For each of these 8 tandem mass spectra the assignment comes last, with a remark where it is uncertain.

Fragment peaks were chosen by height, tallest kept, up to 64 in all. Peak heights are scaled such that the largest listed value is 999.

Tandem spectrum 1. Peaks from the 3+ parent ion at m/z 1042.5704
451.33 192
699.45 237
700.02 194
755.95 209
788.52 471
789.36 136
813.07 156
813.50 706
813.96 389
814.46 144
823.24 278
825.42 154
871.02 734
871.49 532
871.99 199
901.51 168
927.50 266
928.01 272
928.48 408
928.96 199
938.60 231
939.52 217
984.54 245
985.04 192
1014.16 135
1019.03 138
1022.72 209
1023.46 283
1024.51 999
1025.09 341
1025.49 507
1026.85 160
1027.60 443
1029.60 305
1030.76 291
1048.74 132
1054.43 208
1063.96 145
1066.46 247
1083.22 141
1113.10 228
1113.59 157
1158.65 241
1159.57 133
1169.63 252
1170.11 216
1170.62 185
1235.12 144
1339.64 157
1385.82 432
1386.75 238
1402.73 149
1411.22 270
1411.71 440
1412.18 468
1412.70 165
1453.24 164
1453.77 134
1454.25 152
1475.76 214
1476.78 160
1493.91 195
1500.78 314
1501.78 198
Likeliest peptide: [iTRAQ8plex]-SK[iTRAQ8plex]ELTTEIDN[Deamidated]NIEQISSYK[iTRAQ8plex] (leaning, 80%); else [iTRAQ8plex]-SK[iTRAQ8plex]ELTTEIDNN[Deamidated]IEQISSYK[iTRAQ8plex] (doubtful, 15%)
Same sequence; the site is what is uncertain.
Annotation (top candidate): 871.02 = b10 2+, 813.50 = b9 2+, 788.52 = y4, 1385.82 = y9, 928.48 = b11 2+, 1500.78 = y10, 1029.60 = y6, 1169.63 = b15 2+, 984.54 = b12 2+, 1158.65 = y7, 1386.75 = y9 isotope, 699.45 = b7 2+, 1113.10 = b14 2+, 755.95 = b8 2+, 1501.78 = y10 isotope, 1493.91 = b8-NH3, 451.33 = y1, 901.51 = y5, 789.36 = y4 isotope, 1159.57 = y7 isotope

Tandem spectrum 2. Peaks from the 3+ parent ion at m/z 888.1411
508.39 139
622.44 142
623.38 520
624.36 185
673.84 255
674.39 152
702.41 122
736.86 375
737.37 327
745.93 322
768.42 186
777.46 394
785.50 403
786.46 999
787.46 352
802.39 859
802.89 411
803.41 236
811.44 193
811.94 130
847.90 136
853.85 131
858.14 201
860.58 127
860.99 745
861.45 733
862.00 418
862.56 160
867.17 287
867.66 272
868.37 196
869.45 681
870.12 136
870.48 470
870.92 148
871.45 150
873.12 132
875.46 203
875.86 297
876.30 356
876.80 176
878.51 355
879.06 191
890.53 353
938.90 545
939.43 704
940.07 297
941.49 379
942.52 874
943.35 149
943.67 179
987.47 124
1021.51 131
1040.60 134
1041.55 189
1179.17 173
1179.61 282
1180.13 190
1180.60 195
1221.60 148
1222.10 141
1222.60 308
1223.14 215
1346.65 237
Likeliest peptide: [iTRAQ8plex]-DMIILPEMVGSMVGVYN[Deamidated]GK[iTRAQ8plex] (fairly confident, 95%)
Annotation: 786.46 = y4, 942.52 = y6, 802.39 = b12-H2O 2+, 860.99 = b13 2+, 939.43 = b15 2+, 623.38 = y3, 777.46 = b4, 736.86 = b11-H2O 2+, 890.53 = b5, 787.46 = y4 isotope, 745.93 = b11 2+, 673.84 = b9 2+, 1346.65 = b9, 811.44 = b12 2+, 1041.55 = y7, 768.42 = y4-H2O, 624.36 = y3 isotope, 943.35 = y6 isotope, 508.39 = y2, 987.47 = b6, 702.41 = b10 2+

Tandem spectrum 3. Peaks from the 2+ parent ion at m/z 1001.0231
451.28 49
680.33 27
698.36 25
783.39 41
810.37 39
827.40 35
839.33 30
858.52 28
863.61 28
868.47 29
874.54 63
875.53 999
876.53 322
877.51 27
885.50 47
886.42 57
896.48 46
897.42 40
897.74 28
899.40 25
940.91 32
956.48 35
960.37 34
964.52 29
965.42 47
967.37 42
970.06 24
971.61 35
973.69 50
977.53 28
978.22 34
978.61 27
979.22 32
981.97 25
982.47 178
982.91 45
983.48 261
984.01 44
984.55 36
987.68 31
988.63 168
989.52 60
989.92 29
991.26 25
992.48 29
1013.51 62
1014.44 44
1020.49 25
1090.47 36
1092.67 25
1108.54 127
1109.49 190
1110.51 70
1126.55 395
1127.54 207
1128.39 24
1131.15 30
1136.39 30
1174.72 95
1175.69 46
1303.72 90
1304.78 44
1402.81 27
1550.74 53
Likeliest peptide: NSSYFVEWIPNNVK[iTRAQ8plex] (fairly confident, 90%)
Annotation: 875.53 = y5, 1126.55 = b9, 876.53 = y5 isotope, 1127.54 = b9 isotope, 1109.49 = b9-NH3, 988.63 = y6, 1108.54 = b9-H2O, 1174.72 = y7, 1303.72 = y8, 1110.51 = b9-NH3 isotope, 1013.51 = b8, 989.52 = y6 isotope, 1550.74 = b13, 451.28 = y1, 1175.69 = y7 isotope, 1304.78 = y8 isotope, 1014.44 = b8 isotope, 810.37 = b7-NH3, 971.61 = y6-NH3, 827.40 = b7, 858.52 = y5-NH3, 680.33 = b6-H2O, 1402.81 = y9, 698.36 = b6

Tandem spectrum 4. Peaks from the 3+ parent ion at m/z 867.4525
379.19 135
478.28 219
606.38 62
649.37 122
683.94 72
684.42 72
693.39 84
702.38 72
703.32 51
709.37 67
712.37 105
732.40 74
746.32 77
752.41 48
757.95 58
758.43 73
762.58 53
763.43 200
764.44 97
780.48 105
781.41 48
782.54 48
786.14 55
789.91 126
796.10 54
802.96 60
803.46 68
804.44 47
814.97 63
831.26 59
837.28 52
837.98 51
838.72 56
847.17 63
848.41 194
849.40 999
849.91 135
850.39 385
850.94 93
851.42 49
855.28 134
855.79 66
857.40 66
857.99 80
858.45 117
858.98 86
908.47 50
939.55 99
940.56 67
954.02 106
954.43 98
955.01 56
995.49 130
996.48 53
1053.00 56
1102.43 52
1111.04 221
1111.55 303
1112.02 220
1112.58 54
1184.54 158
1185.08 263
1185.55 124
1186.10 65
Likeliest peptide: [iTRAQ8plex]-LSFTSVGSITSGYSQSSQVFGR selected as M+1 (fairly confident, 90%)
Annotation: 1111.55 = b19 2+, 1185.08 = b20 2+, 478.28 = y4, 763.43 = y7-NH3, 379.19 = y3, 995.49 = y9, 649.37 = b10 2+, 954.02 = b16 2+, 712.37 = b12-H2O 2+, 780.48 = y7, 939.55 = b6, 764.44 = y7-NH3 isotope, 693.39 = y6, 702.38 = y13 2+, 940.56 = b6 isotope, 606.38 = y5, 908.47 = y8, 781.41 = y7 isotope

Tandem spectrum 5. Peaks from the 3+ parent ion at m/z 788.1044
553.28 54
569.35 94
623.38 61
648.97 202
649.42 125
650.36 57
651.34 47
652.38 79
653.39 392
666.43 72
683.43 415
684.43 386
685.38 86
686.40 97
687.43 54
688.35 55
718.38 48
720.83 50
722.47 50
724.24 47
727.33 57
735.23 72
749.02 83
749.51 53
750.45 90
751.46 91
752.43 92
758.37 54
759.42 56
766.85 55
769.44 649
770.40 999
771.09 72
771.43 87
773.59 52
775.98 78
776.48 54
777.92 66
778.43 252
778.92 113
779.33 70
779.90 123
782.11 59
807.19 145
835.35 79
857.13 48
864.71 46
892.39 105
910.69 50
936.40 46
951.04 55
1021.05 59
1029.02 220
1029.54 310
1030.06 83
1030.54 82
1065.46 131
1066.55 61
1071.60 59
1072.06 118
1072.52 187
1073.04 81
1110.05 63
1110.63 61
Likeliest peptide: [iTRAQ8plex]-NASEMIDK[iTRAQ8plex]LTLTFNR selected as M+1 (tentative, 45%); else none of these (tentative, 55%)
Annotation: 648.97 = y8 2+, 1065.46 = b7, 751.46 = y6, 1066.55 = b7 isotope, 688.35 = b4-H2O, 749.51 = b8 2+

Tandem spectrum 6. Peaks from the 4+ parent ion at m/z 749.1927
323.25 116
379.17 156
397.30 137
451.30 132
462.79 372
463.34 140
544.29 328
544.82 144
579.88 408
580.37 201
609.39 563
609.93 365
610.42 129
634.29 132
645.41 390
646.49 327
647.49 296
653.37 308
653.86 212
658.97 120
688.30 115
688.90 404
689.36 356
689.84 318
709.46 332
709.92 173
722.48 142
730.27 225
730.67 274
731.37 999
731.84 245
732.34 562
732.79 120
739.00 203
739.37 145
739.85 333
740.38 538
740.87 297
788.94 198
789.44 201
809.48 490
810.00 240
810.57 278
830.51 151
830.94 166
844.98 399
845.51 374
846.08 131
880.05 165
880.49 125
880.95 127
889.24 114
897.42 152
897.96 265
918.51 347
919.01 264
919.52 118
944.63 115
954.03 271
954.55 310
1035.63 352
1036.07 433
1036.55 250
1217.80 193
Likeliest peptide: HGAK[iTRAQ8plex]LLYAFAEATVPK[iTRAQ8plex]VTVITR (fairly confident, 90%)
Annotation: 609.39 = y8 2+, 809.48 = y12 2+, 1036.07 = y16 2+, 579.88 = b8 2+, 688.90 = b10 2+, 844.98 = y13 2+, 462.79 = b6 2+, 918.51 = y14 2+, 709.46 = y10 2+, 544.29 = b7 2+, 954.55 = y15 2+, 653.37 = b9 2+, 788.94 = b12 2+, 1217.80 = y8, 880.05 = b14-H2O 2+, 658.97 = y9 2+, 688.30 = y6, 889.24 = b14 2+

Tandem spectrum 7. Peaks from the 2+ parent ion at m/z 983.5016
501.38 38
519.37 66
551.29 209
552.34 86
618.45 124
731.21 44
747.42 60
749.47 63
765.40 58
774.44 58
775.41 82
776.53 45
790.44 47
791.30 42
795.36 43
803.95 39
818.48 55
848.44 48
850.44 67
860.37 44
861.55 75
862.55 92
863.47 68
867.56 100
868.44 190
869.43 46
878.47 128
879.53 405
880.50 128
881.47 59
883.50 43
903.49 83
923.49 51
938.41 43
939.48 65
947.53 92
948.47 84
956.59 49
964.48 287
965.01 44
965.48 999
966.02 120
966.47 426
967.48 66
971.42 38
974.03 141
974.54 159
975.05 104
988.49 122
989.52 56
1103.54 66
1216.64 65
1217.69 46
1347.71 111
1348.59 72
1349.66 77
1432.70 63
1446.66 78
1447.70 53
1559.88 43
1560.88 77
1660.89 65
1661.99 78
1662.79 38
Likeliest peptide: [iTRAQ8plex]-TLVMLDEQGEQLER selected as M+1 (tentative, 60%); else [iTRAQ8plex]-TLVMLDEQ[Deamidated]GEQLER (doubtful, 20%); else [iTRAQ8plex]-TLVMLDEQGEQ[Deamidated]LER (doubtful, 10%); else none of these (doubtful, 10%)
Annotation (top candidate): 974.03 = precursor-H2O 2+, 618.45 = b3, 988.49 = y8, 1347.71 = y11, 862.55 = b5, 1661.99 = b12, 1446.66 = y12, 1348.59 = y11 isotope, 1103.54 = y9, 519.37 = b2, 749.47 = b4, 989.52 = y8 isotope, 1447.70 = y12 isotope, 1559.88 = y13, 1662.79 = b12 isotope, 971.42 = y8-NH3, 501.38 = b2-H2O

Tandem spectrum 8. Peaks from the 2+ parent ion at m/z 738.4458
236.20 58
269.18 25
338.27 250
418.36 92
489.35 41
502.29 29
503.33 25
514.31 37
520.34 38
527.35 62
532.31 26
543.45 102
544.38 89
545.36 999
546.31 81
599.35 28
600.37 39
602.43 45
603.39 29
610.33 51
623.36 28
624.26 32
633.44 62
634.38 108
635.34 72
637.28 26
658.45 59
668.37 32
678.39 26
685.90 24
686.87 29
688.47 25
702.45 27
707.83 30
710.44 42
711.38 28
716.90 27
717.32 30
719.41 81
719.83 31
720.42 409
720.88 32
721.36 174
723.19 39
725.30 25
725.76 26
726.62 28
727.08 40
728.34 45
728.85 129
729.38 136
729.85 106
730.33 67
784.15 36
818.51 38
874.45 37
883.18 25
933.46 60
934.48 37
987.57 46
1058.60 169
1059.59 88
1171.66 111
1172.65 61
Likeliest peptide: [iTRAQ8plex]-IALTDN[Deamidated]ALIAR (fairly confident, 85%); else none of these (doubtful, 15%)
Annotation: 1058.60 = y10, 729.38 = precursor-H2O 2+, 543.45 = y5, 418.36 = b1, 1059.59 = y10 isotope, 658.45 = y6, 602.43 = b3, 489.35 = b2, 818.51 = b5, 874.45 = y8

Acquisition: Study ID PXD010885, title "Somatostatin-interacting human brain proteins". Organism(s): Homo sapiens. Streptavidin bead capture with biotinylated SST baits, acidic elution, TCEP reduction, 4-vinylpyridine alkylation, trypsin digestion, iTRAQ 8-plex labelling, pooled; C18 or high pH fractionation; nanoLC C18 on Orbitrap Fusion, SPS-MS3 (CID MS2, HCD MS3). The sample: material: brain frontal lobe extract; clinical group: non-dementia postmortem; extract: streptavidin affinity capture eluate with biotinylated somatostatin peptide baits; mixed baits: SST28, SST14, SST14Δ7–10 control. enzyme=trypsin. Fragmentation by CID; spectra measured on Orbitrap Fusion ETD. Fragments were measured at unit resolution, so match them within 0.5 m/z.